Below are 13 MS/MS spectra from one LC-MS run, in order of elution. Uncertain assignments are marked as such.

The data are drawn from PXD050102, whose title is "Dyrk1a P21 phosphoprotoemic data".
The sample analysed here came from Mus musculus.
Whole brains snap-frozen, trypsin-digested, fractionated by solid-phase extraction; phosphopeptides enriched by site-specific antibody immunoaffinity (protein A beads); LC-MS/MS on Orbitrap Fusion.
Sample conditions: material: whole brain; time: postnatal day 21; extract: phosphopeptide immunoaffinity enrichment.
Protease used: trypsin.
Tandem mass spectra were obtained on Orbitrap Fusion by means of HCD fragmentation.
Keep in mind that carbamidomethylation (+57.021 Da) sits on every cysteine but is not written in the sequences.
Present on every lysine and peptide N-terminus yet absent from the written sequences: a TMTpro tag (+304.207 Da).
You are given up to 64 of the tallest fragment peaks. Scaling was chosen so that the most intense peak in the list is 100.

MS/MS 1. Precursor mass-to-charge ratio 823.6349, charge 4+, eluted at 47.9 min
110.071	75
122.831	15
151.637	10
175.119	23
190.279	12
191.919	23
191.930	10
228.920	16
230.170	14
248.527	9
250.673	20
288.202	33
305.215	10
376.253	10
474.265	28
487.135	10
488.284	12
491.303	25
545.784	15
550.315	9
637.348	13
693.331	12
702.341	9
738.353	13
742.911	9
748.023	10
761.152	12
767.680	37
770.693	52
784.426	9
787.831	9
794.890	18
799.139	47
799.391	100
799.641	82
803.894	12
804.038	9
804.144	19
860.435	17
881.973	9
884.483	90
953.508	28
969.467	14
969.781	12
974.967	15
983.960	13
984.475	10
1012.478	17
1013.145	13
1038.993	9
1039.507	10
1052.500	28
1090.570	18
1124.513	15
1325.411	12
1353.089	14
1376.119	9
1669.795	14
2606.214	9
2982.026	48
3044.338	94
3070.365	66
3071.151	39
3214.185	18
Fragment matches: y1+ +R 175.119 | y2+ +I 288.202 | y4+ +AE 488.284 | y8+ 884.483 | b1+ +A 376.253 | b3+ +SS 550.315 | b4+ +S 637.348 | b7++ +PGR 474.265 | b14++ 860.435 | b16++ +CS 983.960 | b17++ +H 1052.500 | y9-H3PO4+ 953.508 | y10-H3PO4+ 1090.570 | y10-H3PO4++ 545.784 | b16-H2O++ 974.967 | precursor-H3PO4++++ 799.139 | imm H 110.071 | whole tag 305.215 | precursor-H3PO4++++ M+1 799.391 | precursor-H3PO4++++ M+2 799.641
Leading candidate: ASSSPGRPPSFTQDCSHHS[Phospho]PGLEAEIR (probable)

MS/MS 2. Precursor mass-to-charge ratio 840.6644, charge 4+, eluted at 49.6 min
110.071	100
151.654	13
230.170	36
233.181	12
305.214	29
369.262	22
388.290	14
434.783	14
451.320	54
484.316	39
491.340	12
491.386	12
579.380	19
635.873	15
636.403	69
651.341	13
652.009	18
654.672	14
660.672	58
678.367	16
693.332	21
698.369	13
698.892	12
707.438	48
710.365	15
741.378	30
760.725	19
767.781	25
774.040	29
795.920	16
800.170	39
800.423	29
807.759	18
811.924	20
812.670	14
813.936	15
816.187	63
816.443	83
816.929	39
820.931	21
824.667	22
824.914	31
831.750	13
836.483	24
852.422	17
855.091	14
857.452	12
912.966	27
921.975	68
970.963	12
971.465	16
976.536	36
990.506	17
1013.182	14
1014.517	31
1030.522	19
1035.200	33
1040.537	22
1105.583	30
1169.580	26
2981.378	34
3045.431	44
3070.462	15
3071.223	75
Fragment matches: y1+ +K 451.320 | y2+ +Q 579.380 | y3+ +G 636.403 | y4+ +A 707.438 | y5+ +E 836.483 | y7+ +GM[Oxidation] 1040.537 | y8+ +E 1169.580 | y10++ +HL 710.365 | b1++ +K 369.262 | b2++ +M 434.783 | b3++ +V 484.316 | b6++ +SSE 635.873 | b12++ 970.963 | b13+++ +H 693.332 | b15+++ +LE 774.040 | y7-CH4SO+ 976.536 | y8-CH4SO+ 1105.583 | y10-CH4SO++ 678.367 | b8-H3PO4++ 698.892 | b10-H3PO4++ 813.936 | b11-H3PO4++ 857.452 | b12-H3PO4++ 921.975 | b13-H3PO4++ 990.506 | precursor-CH4SO++++ 824.667 | imm H 110.071 | whole tag 305.214 | precursor-CH4SO++++ M+1 824.914 | b12++ M+1 971.465
Leading candidate: KMVSSEGS[Phospho]TESEHLEGM[Oxidation]EAGQK (likely); else KMVSS[Phospho]EGSTESEHLEGM[Oxidation]EAGQK (unlikely); else KMVS[Phospho]SEGSTESEHLEGM[Oxidation]EAGQK (unlikely)

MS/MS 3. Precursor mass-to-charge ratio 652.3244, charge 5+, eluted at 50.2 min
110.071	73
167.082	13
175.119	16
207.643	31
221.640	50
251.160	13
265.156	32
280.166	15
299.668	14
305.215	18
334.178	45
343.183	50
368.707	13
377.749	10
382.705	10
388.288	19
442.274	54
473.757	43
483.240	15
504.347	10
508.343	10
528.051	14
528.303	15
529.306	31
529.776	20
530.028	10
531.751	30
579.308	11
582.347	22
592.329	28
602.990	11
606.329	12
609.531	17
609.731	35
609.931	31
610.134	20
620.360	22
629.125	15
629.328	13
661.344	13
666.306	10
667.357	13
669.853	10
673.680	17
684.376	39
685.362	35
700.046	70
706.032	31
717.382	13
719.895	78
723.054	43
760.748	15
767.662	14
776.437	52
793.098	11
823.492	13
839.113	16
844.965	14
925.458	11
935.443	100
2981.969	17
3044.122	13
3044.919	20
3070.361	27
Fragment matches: y1+ +R 175.119 | y6+ 666.306 | y9+ +PTA 935.443 | y10++ +K 684.376 | y11++ +A 719.895 | y12++ +L 776.437 | y13++ +H 844.965 | y18+++ 700.046 | b1+ +H 442.274 | b1++ 221.640 | b2+ +S 529.306 | b2++ 265.156 | b3-H3PO4++ 299.668 | b4-H3PO4+ 685.362 | b4-H3PO4++ 343.183 | b7-H3PO4++ 531.751 | int AK 504.347 | imm H 110.071 | whole tag 305.215
Leading candidate: HSS[Phospho]SPLS[Phospho]PGGPTHLAKPTATSSSER (likely); else HSSS[Phospho]PLS[Phospho]PGGPTHLAKPTATSSSER (unlikely)

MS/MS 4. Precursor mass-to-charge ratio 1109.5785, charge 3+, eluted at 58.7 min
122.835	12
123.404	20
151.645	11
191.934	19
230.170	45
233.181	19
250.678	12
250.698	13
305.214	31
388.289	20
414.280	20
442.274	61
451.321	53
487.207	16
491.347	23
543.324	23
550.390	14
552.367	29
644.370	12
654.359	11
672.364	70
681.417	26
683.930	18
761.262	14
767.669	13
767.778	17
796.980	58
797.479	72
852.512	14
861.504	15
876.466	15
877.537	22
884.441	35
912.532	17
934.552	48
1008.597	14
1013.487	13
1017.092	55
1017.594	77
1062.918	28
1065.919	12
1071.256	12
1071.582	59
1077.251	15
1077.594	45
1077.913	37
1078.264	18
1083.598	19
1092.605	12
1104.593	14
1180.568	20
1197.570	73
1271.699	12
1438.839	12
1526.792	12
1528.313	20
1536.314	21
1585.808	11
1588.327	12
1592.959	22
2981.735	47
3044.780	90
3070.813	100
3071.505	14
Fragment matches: y1+ +K 451.321 | y2+ +T 552.367 | y3+ +E 681.417 | y5+ +PV 877.537 | y6+ +G 934.552 | y7++ +K 683.930 | y9+ +PE 1592.959 | y9++ 796.980 | y10++ +E 861.504 | y13++ +PLT 1017.092 | b1+ +H 442.274 | b2+ +T 543.324 | b3+ +E 672.364 | b3-H2O+ 654.359 | a1+ 414.280 | a3+ 644.370 | whole tag 305.214 | y9++ M+1 797.479 | y13++ M+1 1017.594
Leading candidate: HTEPNETT[Phospho]PLTEPEKGPVETK (likely); else HTEPNET[Phospho]TPLTEPEKGPVETK (unlikely)

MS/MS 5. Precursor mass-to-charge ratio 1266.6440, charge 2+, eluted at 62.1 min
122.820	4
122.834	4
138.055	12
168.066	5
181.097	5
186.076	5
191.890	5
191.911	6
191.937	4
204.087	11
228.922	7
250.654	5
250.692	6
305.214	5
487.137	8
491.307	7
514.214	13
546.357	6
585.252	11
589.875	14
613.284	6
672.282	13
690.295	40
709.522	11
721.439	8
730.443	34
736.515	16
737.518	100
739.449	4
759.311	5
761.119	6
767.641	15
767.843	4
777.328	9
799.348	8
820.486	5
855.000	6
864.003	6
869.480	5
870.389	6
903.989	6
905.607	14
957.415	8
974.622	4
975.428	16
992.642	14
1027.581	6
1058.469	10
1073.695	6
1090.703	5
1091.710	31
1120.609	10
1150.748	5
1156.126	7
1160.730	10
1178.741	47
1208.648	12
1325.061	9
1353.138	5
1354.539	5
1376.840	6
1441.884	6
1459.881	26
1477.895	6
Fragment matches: y7+ 690.295 | y8+ +S 777.328 | y10+ +PT 975.428 | y13+ +PTT[Phospho] 1354.539 | b1+ +K 737.518 | b3+ +PA 905.607 | b4+ +S 992.642 | b5+ +V 1091.710 | b6+ +S 1178.741 | b8+ +PT 1376.840 | y7-H2O+ 672.282 | y8-H2O+ 759.311 | y10-H2O+ 957.415 | y11-H3PO4+ 1058.469 | b4-H2O+ 974.622 | b5-H2O+ 1073.695 | b6-H2O+ 1160.730 | b9-H3PO4+ 1459.881 | b9-H3PO4++ 730.443 | b11-H2O++ 869.480 | a1+ 709.522 | a6+ 1150.748 | int PTEGE 514.214 | int PTEGEA 585.252 | int PTSPTE 613.284 | whole tag 305.214
Leading candidate: KPASVSPTT[Phospho]PTSPTEGEAS (probable); else KPASVSPTTPTS[Phospho]PTEGEAS (unlikely)

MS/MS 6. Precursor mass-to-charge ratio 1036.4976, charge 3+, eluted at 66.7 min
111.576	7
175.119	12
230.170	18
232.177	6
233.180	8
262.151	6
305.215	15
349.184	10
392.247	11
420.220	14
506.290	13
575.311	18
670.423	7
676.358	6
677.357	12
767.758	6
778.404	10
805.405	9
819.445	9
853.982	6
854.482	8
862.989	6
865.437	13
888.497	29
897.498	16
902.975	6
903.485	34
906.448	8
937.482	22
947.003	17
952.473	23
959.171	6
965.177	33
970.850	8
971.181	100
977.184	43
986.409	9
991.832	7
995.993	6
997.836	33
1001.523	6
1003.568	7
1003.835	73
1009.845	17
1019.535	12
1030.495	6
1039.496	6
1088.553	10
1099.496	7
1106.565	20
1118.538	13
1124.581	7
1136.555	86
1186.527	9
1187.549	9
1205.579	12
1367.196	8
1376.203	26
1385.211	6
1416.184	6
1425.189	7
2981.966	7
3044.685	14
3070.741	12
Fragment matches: y1+ +R 175.119 | y2+ +S 262.151 | y3+ +S 349.184 | y4+ +A 420.220 | y7+ +GSI 677.357 | y8+ +T 778.404 | y9+ +S 865.437 | y10+ +S 952.473 | y11+ +S 1039.496 | y12+ +P 1136.555 | y17++ 995.993 | b1+ +S 392.247 | b2+ +N 506.290 | b11++ 902.975 | y12-H2O+ 1118.538 | y13-H3PO4+ 1205.579 | y14-H3PO4++ 819.445 | y16-H3PO4++ 903.485 | y17-H3PO4++ 947.003 | b3-H3PO4+ 575.311 | b4-H3PO4+ 676.358 | b5-H3PO4+ 805.405 | b6-H3PO4+ 906.448 | b6-H2O+ 986.409 | b7-H3PO4+ 1019.535 | b7-H2O+ 1099.496 | b8-H3PO4+ 1106.565 | b8-H2O+ 1186.527 | b11-H3PO4++ 853.982 | b12-H3PO4++ 937.482 | precursor-H3PO4+++ 1003.835 | precursor-H2O+++ 1030.495 | whole tag 305.215 | b11-H3PO4++ M+1 854.482
Leading candidate: SNS[Phospho]TETLSPAKS[Phospho]PSSSTGSIASSR (likely); else SNST[Phospho]ETLSPAKS[Phospho]PSSSTGSIASSR (unlikely)

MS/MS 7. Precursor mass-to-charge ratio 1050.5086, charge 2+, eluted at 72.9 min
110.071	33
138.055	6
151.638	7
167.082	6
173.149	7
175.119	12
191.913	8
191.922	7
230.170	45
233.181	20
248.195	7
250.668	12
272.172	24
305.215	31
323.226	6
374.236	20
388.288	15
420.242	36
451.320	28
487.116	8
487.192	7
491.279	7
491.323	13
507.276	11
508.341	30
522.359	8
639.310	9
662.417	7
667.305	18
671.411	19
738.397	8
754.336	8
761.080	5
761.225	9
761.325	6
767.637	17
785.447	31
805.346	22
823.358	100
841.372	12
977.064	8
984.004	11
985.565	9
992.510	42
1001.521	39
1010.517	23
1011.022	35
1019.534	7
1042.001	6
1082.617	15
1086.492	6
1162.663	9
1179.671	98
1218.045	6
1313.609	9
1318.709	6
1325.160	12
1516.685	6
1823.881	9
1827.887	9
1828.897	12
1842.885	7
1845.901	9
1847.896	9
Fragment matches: y1+ +K 451.320 | y2+ +G 508.341 | y3+ +Y 671.411 | y4+ +N 785.447 | y6+ +SL 985.565 | y7+ +P 1082.617 | y8+ +P 1179.671 | b1+ +D 420.242 | b2+ +S 507.276 | b3+ +C 667.305 | b4+ +S 754.336 | b5-H3PO4+ 823.358 | a3+ 639.310 | precursor-H3PO4++ 1001.521 | whole tag 305.215
Leading candidate: DSCSS[Phospho]PPSLNYGK (confident)

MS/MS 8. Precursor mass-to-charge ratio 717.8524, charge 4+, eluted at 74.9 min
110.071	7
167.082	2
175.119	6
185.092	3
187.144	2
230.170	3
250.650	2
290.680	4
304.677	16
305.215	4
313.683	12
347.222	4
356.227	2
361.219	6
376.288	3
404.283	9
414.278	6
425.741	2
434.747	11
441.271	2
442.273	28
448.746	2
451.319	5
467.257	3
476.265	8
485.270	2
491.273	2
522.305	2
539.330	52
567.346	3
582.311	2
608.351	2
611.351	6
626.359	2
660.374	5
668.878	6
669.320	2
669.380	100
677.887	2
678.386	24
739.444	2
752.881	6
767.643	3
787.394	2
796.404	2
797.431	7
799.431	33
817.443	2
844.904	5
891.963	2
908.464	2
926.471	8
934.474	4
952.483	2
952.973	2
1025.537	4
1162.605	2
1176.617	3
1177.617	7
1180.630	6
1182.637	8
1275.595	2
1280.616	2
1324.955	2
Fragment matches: y1+ +K 451.319 | y2+ +C 611.351 | y3+ +W 797.431 | y4+ +E 926.471 | y5+ +V 1025.537 | y6+ +H 1162.605 | y10++ 752.881 | b1+ +H 442.273 | b2+ +P 539.330 | b3+ +S 626.359 | b3++ 313.683 | b4+ +I 739.444 | b5++ +E 434.747 | b6++ +T 485.270 | y4-H2O+ 908.464 | y11-H3PO4++ 787.394 | b3-H2O+ 608.351 | b3-H2O++ 304.677 | b4-H2O++ 361.219 | b5-H2O++ 425.741 | b6-H2O++ 476.265 | b13-H2O++ 844.904 | a1+ 414.278 | int PS-H2O 167.082 | int PS 185.092 | imm H 110.071 | whole tag 305.215
Leading candidate: HPSIETLDS[Phospho]PTGSHVEWCK (probable)

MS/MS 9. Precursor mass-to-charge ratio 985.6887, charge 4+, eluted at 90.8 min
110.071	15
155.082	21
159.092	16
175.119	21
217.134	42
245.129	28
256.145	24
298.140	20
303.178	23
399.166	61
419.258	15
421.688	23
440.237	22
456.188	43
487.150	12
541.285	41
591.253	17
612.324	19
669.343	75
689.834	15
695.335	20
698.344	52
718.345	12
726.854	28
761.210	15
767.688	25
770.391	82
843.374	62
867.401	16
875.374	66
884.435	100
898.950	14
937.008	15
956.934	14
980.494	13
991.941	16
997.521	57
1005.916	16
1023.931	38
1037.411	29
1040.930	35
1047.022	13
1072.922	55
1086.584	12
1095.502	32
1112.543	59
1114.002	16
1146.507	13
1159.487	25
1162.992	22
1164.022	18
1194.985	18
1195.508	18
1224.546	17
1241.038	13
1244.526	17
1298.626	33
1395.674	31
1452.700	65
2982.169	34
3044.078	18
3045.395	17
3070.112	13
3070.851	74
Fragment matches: y1+ +R 175.119 | y2+ +Q 303.178 | y3+ +H 440.237 | y4+ +T 541.285 | y5+ +A 612.324 | y6+ +G 669.343 | y7+ +T 770.391 | y8+ +N 884.435 | y9+ +L 997.521 | y10+ +D 1112.543 | y11+ +W 1298.626 | y12+ +P 1395.674 | y12++ 698.344 | y13+ +G 1452.700 | y13++ 726.854 | y19++ 1047.022 | b1+ +N 419.258 | b3+ +M[Oxidation]E 695.335 | b7+ 1159.487 | b15++ 1037.411 | b16++ +A 1072.922 | b18++ +PF 1194.985 | b19++ +V 1244.526 | y8-NH3+ 867.401 | y9-NH3+ 980.494 | y12-NH3++ 689.834 | y13-NH3++ 718.345 | b7-CH4SO+ 1095.502 | b13-H3PO4++ 875.374 | b16-H3PO4++ 1023.931 | int GP 155.082 | int PF-CO 217.134 | int PF 245.129 | int PEA 298.140 | int PWD 399.166 | int GPWD 456.188 | imm H 110.071 | imm W 159.092
Leading candidate: NM[Oxidation]EM[Oxidation]SETPESHGT[Phospho]PEAPFVGPWDLNTGATHQR (possible); else NM[Oxidation]EM[Oxidation]SETPES[Phospho]HGTPEAPFVGPWDLNTGATHQR (unlikely); else NM[Oxidation]EM[Oxidation]SET[Phospho]PESHGTPEAPFVGPWDLNTGATHQR (unlikely); else NM[Oxidation]EM[Oxidation]S[Phospho]ETPESHGTPEAPFVGPWDLNTGATHQR (unlikely)

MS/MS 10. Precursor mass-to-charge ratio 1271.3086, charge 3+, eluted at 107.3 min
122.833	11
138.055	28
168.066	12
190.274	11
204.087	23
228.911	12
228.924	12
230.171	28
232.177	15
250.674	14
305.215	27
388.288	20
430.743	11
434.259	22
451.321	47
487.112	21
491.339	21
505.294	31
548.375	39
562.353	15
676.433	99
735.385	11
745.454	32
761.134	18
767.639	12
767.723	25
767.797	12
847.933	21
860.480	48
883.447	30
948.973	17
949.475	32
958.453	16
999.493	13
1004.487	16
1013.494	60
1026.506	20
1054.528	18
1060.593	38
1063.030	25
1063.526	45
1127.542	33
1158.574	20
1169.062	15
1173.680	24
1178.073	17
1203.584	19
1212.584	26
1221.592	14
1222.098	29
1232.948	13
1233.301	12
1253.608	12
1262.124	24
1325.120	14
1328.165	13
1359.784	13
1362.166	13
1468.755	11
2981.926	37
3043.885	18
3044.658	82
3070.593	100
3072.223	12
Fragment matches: y1+ +K 451.321 | y3+ +PQ 676.433 | y5+ +DS[Phospho] 958.453 | y7+ +SI 1158.574 | y20++ 1325.120 | b1+ +E 434.259 | b2+ +A 505.294 | b11++ 948.973 | b12++ +E 1013.494 | b13++ +V 1063.030 | b14++ +E 1127.542 | b15++ +T 1178.073 | b16++ +S 1221.592 | y2-NH3+ 562.353 | y4-H3PO4+ 745.454 | y5-H3PO4+ 860.480 | y5-H3PO4++ 430.743 | y6-NH3+ 1054.528 | y7-H3PO4+ 1060.593 | y8-H3PO4+ 1173.680 | y10-H3PO4+ 1359.784 | y14-H2O++ 949.475 | b12-H2O++ 1004.487 | b15-H2O++ 1169.062 | b16-H2O++ 1212.584 | b17-H2O++ 1262.124 | b19-H2O++ 1362.166 | whole tag 305.215 | b13++ M+1 1063.526 | b16++ M+1 1222.098
Leading candidate: EAPKEECPEAM[Oxidation]EVETSVISIDS[Phospho]PQK (likely); else EAP[Oxidation]KEECPEAMEVETSVISIDS[Phospho]PQK (unlikely)

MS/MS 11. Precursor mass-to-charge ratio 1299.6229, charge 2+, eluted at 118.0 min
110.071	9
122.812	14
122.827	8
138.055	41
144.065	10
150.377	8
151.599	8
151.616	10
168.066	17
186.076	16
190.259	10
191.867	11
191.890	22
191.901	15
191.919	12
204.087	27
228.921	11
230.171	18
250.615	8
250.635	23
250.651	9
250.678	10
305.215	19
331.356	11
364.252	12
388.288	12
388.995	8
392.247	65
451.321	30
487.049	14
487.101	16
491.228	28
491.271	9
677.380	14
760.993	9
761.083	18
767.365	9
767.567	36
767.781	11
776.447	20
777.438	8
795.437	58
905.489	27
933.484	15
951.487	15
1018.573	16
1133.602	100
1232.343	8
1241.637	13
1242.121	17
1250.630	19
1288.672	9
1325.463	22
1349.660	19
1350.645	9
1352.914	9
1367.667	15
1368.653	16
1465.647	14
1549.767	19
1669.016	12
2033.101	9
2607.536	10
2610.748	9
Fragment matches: y1+ +K 451.321 | y4+ +PSC 795.437 | y10+ 1465.647 | b1+ +S 392.247 | b4+ +PST 677.380 | b5+ +V 776.447 | b6+ +E 905.489 | b7+ +L 1018.573 | b8+ +D 1133.602 | b12+ 1549.767 | y6-H3PO4+ 951.487 | y10-H3PO4+ 1367.667 | a1+ 364.252 | precursor-H3PO4++ 1250.630 | whole tag 305.215
Leading candidate: SPSTVELDPFGDSS[Phospho]PSCK (probable); else SPSTVELDPFGDS[Phospho]SPSCK (unlikely)

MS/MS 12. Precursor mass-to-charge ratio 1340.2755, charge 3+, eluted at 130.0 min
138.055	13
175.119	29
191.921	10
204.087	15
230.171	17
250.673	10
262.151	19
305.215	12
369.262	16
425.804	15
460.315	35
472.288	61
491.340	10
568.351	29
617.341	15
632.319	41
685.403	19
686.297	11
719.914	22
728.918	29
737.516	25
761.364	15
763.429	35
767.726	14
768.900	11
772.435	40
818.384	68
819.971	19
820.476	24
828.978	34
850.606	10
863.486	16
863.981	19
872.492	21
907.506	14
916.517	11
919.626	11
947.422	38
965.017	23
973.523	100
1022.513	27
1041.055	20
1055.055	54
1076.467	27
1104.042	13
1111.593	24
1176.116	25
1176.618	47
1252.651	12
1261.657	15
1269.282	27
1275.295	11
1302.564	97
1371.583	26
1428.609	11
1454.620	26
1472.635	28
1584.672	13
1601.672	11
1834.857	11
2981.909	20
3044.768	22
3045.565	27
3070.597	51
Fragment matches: y1+ +R 175.119 | y2+ +S 262.151 | y4+ +PL 472.288 | y5+ +C 632.319 | y6+ +E 761.364 | y7+ +G 818.384 | y8+ +E 947.422 | y9+ +E 1076.467 | y11+ +PE 1302.564 | b1+ +K 737.516 | b1++ 369.262 | b2+ +I 850.606 | b2++ 425.804 | b5++ +S[Phospho]SE 617.341 | b13++ 1022.513 | b14++ +Y 1104.042 | y12-H3PO4+ 1371.583 | y12-H3PO4++ 686.297 | y13-H3PO4+ 1472.635 | y14-H3PO4+ 1601.672 | b3-H3PO4+ 919.626 | b3-H3PO4++ 460.315 | b5-H3PO4++ 568.351 | b7-H3PO4++ 685.403 | b8-H3PO4++ 728.918 | b8-H2O++ 768.900 | b9-H3PO4++ 772.435 | b10-H3PO4++ 828.978 | b11-H3PO4++ 872.492 | b13-H3PO4++ 973.523 | b14-H3PO4++ 1055.055 | b15-H3PO4++ 1111.593 | b16-H3PO4++ 1176.116 | whole tag 305.215 | b16-H3PO4++ M+1 1176.618
Leading candidate: KIS[Phospho]SESFSSLSSDYLETS[Phospho]PEEEGECPLSR (probable); else KISS[Phospho]ESFSSLSSDYLETS[Phospho]PEEEGECPLSR (unlikely)

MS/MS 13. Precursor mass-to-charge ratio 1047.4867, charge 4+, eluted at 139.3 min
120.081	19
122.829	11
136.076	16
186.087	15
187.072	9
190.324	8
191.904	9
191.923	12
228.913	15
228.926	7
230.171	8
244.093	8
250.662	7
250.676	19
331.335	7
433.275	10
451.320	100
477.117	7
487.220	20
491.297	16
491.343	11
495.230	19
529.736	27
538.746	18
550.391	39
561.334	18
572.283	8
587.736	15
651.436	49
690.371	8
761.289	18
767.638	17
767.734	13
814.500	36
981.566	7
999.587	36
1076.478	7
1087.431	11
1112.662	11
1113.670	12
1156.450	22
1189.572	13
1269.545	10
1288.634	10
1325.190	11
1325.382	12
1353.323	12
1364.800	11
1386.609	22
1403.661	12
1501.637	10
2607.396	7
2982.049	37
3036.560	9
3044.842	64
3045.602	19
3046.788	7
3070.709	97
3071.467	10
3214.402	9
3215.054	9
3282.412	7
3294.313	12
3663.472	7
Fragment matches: y1+ +K 451.320 | y2+ +V 550.391 | y3+ +T 651.436 | y4+ +Y 814.500 | y6+ +GQ 999.587 | y7+ +I 1112.662 | b1+ +Q 433.275 | b2+ +Q 561.334 | b3+ +E 690.371 | b6+ +S[Phospho]DD 1087.431 | b9+ +SLV 1386.609 | b10+ +D 1501.637 | y6-H2O+ 981.566 | y6-H2O++ 491.297 | b7-H3PO4+ 1076.478 | b7-H2O+ 1156.450 | b8-H3PO4+ 1189.572 | b8-H2O+ 1269.545 | b9-H3PO4+ 1288.634 | b10-H3PO4+ 1403.661 | int GQ 186.087 | int GE 187.072 | int NE 244.093 | imm F 120.081 | imm Y 136.076 | y7+ M+1 1113.670
Leading candidate: QQES[Phospho]DDSLVDYGEGGEGQFNEDGSFIGQYTVK (probable)